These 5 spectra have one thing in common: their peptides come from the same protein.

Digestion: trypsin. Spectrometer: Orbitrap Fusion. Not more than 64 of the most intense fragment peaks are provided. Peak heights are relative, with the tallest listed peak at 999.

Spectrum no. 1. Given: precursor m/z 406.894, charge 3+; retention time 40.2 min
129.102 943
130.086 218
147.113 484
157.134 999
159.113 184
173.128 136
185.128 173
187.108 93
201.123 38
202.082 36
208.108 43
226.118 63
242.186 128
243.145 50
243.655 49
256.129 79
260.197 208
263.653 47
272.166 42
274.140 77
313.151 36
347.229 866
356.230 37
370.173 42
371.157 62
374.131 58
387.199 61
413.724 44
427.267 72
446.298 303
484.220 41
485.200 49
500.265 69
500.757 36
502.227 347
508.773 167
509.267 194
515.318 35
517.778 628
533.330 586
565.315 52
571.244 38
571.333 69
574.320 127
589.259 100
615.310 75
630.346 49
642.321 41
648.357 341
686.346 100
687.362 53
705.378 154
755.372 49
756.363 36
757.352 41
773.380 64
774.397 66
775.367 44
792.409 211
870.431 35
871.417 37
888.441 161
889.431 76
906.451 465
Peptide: ALKNSGDSVSLK
Reliability: 99%
Interpreted peaks: [(147.113, "y1 +K"), (260.197, "y2 +L"), (347.229, "y3 +S"), (446.298, "y4 +V"), (533.330, "y5 +S"), (648.357, "y6 +D"), (705.378, "y7 +G"), (792.409, "y8 +S"), (906.451, "y9 +N"), (517.778, "y10(2+) +K"), (574.320, "y11(2+) +L"), (185.128, "b2 +AL"), (427.267, "b4 +KN"), (686.346, "b7 +SGD"), (773.380, "b8 +S"), (129.102, "y1-H2O"), (130.086, "y1-NH3"), (242.186, "y2-H2O"), (515.318, "y5-H2O"), (630.346, "y6-H2O"), (687.362, "y7-H2O"), (774.397, "y8-H2O"), (888.441, "y9-H2O"), (889.431, "y9-NH3"), (508.773, "y10-H2O(2+)"), (509.267, "y10-NH3(2+)"), (565.315, "y11-H2O(2+)"), (755.372, "b8-H2O"), (157.134, "a2"), (159.113, "internal-SV-CO"), (173.128, "internal-SL-CO"), (187.108, "internal-SV"), (201.123, "internal-SL"), (202.082, "internal-NS"), (243.145, "internal-KN"), (256.129, "internal-SVS-H2O"), (274.140, "internal-SVS"), (356.230, "internal-LKN"), (374.131, "internal-NSGD"), (387.199, "internal-KNSG")]

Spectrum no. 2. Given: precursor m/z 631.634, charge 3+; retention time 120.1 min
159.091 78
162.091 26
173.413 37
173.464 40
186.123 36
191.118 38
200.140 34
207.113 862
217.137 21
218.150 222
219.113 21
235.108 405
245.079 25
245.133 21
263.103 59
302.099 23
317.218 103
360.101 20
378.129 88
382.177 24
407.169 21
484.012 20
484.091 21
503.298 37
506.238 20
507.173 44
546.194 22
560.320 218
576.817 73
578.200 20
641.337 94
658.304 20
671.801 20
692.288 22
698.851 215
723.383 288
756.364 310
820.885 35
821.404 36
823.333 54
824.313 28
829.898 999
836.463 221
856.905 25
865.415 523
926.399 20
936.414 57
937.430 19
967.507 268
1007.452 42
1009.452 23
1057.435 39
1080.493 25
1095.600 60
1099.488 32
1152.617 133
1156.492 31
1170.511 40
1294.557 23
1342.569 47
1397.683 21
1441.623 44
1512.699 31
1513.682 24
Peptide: YAFDDEGKMLYGWVAK
Reliability: 99%
Interpreted peaks: [(218.150, "y2 +AK"), (317.218, "y3 +V"), (503.298, "y4 +W"), (560.320, "y5 +G"), (723.383, "y6 +Y"), (836.463, "y7 +L"), (967.507, "y8 +M"), (1095.600, "y9 +K"), (1152.617, "y10 +G"), (576.817, "y10(2+)"), (641.337, "y11(2+) +E"), (698.851, "y12(2+) +D"), (756.364, "y13(2+) +D"), (829.898, "y14(2+) +F"), (865.415, "y15(2+) +A"), (235.108, "b2 +YA"), (382.177, "b3 +F"), (1057.435, "b9"), (1170.511, "b10 +L"), (200.140, "y2-H2O"), (820.885, "y14-H2O(2+)"), (856.905, "y15-NH3(2+)"), (207.113, "a2"), (186.123, "internal-GK"), (191.118, "internal-AF-CO"), (217.137, "internal-ML-CO"), (219.113, "internal-AF"), (245.079, "internal-DE"), (245.133, "internal-ML"), (263.103, "internal-FD"), (302.099, "internal-DEG"), (360.101, "internal-DDE"), (378.129, "internal-FDD"), (407.169, "internal-YGW"), (506.238, "internal-YGWV"), (507.173, "internal-FDDE"), (159.091, "Imm-W")]

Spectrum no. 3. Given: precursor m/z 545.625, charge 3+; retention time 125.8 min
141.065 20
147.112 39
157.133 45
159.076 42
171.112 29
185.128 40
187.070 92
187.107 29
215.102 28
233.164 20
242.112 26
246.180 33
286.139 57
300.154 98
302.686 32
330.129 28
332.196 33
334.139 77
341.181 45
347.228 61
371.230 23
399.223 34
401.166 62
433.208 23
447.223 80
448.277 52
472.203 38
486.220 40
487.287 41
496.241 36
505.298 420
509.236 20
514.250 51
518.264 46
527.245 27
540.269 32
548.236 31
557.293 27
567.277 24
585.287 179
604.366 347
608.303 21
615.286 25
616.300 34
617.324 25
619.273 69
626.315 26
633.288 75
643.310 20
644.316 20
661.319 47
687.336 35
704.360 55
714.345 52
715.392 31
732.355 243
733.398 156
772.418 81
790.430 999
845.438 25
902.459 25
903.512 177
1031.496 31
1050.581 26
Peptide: LADVDAFLGEVGTTVK
Reliability: 99%
Interpreted peaks: [(147.112, "y1 +K"), (246.180, "y2 +V"), (347.228, "y3 +T"), (448.277, "y4 +T"), (505.298, "y5 +G"), (604.366, "y6 +V"), (302.686, "y6(2+)"), (790.430, "y8 +GE"), (903.512, "y9 +L"), (1050.581, "y10 +F"), (185.128, "b2 +LA"), (300.154, "b3 +D"), (399.223, "b4 +V"), (514.250, "b5 +D"), (585.287, "b6 +A"), (732.355, "b7 +F"), (845.438, "b8 +L"), (902.459, "b9 +G"), (1031.496, "b10 +E"), (487.287, "y5-H2O"), (715.392, "y7-H2O"), (772.418, "y8-H2O"), (496.241, "b5-H2O"), (567.277, "b6-H2O"), (714.345, "b7-H2O"), (157.133, "a2"), (371.230, "a4"), (557.293, "a6"), (704.360, "a7"), (141.065, "internal-GT-H2O"), (159.076, "internal-GT"), (171.112, "internal-LG"), (187.070, "internal-AD"), (187.107, "internal-DV-CO"), (215.102, "internal-DV"), (286.139, "internal-ADV"), (330.129, "internal-DVD"), (332.196, "internal-AFL"), (334.139, "internal-DAF"), (401.166, "internal-ADVD"), (433.208, "internal-VDAF"), (447.223, "internal-DAFL")]

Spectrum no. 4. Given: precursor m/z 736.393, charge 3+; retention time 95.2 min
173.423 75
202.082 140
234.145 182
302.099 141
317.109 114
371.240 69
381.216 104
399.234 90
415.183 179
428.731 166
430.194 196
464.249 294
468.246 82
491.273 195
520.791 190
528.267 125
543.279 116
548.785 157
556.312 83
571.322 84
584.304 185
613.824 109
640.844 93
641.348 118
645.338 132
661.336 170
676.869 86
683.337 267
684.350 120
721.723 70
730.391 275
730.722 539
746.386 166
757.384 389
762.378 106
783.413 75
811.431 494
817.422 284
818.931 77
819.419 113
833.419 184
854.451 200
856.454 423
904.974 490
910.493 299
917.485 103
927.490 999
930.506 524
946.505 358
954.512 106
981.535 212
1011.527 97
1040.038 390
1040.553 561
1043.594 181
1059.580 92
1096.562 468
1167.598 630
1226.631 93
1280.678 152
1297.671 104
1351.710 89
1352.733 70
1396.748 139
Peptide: KGNVTAADVAIADAVKNTSFSK
Reliability: 99%
Interpreted peaks: [(234.145, "y2 +SK"), (381.216, "y3 +F"), (468.246, "y4 +S"), (683.337, "y6 +NT"), (811.431, "y7 +K"), (910.493, "y8 +V"), (981.535, "y9 +A"), (491.273, "y9(2+)"), (1096.562, "y10 +D"), (548.785, "y10(2+)"), (1167.598, "y11 +A"), (584.304, "y11(2+)"), (1280.678, "y12 +I"), (640.844, "y12(2+)"), (1351.710, "y13 +A"), (783.413, "y15(2+) +DV"), (818.931, "y16(2+) +A"), (854.451, "y17(2+) +A"), (904.974, "y18(2+) +T"), (954.512, "y19(2+) +V"), (1011.527, "y20(2+) +N"), (1040.038, "y21(2+) +G"), (399.234, "b4"), (571.322, "b6 +TA"), (757.384, "b8 +AD"), (856.454, "b9 +V"), (428.731, "b9(2+)"), (927.490, "b10 +A"), (464.249, "b10(2+)"), (520.791, "b11(2+) +I"), (556.312, "b12(2+) +A"), (1226.631, "b13 +D"), (613.824, "b13(2+)"), (1297.671, "b14 +A"), (1396.748, "b15 +V"), (371.240, "a4"), (730.391, "parent-H2O(3+)"), (730.722, "parent-NH3(3+)")]
Probably co-isolated: DADLILATGGPGM[+15.9949]VK/2 at m/z 737.38, with b3 302.099, b4 415.183, b5 528.267, b6 641.348, y7 661.336, y8 762.378, y9 833.419, y10 946.505, y11 1059.580

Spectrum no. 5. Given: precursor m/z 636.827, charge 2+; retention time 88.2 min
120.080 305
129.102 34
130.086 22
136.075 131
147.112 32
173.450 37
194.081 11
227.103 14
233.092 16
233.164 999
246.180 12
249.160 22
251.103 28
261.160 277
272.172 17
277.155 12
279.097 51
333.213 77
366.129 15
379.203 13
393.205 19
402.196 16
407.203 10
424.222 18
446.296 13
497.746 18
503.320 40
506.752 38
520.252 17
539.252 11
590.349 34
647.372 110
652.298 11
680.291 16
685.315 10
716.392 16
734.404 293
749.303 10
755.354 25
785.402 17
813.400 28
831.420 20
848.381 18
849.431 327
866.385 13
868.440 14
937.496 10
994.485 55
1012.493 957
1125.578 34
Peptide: FIYDSGSGLSVK
Reliability: 99%
Interpreted peaks: [(147.112, "y1 +K"), (246.180, "y2 +V"), (333.213, "y3 +S"), (446.296, "y4 +L"), (503.320, "y5 +G"), (590.349, "y6 +S"), (647.372, "y7 +G"), (734.404, "y8 +S"), (849.431, "y9 +D"), (1012.493, "y10 +Y"), (506.752, "y10(2+)"), (1125.578, "y11 +I"), (261.160, "b2 +FI"), (424.222, "b3 +Y"), (539.252, "b4 +D"), (129.102, "y1-H2O"), (130.086, "y1-NH3"), (716.392, "y8-H2O"), (831.420, "y9-H2O"), (994.485, "y10-H2O"), (497.746, "y10-H2O(2+)"), (233.164, "a2"), (249.160, "internal-IY-CO"), (251.103, "internal-YD-CO"), (277.155, "internal-IY"), (279.097, "internal-YD"), (366.129, "internal-YDS"), (120.080, "Imm-F"), (136.075, "Imm-Y")]

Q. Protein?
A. Glucan-binding YG repeat protein (ABID13_002364, A0ABV2FXG7, Enterocloster citroniae).

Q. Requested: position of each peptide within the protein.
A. ALKNSGDSVSLK (121-132), YAFDDEGKMLYGWVAK (139-154), FIYDSGSGLSVK (366-377), LADVDAFLGEVGTTVK (485-500), KGNVTAADVAIADAVKNTSFSK (502-523).

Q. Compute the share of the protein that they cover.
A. 13% of the protein: 78 of 583 residues.